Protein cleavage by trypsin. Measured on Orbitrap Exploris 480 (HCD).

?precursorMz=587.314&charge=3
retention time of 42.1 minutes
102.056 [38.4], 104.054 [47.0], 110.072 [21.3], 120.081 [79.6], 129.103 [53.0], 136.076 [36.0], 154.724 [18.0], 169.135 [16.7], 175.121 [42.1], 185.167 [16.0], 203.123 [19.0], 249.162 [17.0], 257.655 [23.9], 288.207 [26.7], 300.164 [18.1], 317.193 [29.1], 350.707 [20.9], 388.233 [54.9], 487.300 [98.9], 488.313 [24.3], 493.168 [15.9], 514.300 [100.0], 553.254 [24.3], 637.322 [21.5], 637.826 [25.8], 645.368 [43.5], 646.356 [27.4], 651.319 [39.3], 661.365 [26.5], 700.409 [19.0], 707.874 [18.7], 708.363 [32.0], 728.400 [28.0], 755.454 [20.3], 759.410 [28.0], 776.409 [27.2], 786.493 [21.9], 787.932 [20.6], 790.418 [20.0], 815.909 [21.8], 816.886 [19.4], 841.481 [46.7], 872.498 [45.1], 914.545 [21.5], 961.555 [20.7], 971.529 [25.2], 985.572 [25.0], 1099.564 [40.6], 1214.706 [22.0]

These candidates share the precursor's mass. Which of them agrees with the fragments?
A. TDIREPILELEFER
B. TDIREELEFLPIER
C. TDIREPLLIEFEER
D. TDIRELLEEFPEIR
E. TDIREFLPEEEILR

Option D.

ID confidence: 99%
What each peak is: 175.121: y(1), 288.207: y(2), 514.300: y(4), 257.655: y(4)++, 661.365: y(5), 790.418: y(6), 637.826: y(10)++, 728.400: b(6), 841.481: b(7), 1099.564: b(9), 102.056: imm. E, 120.081: imm. F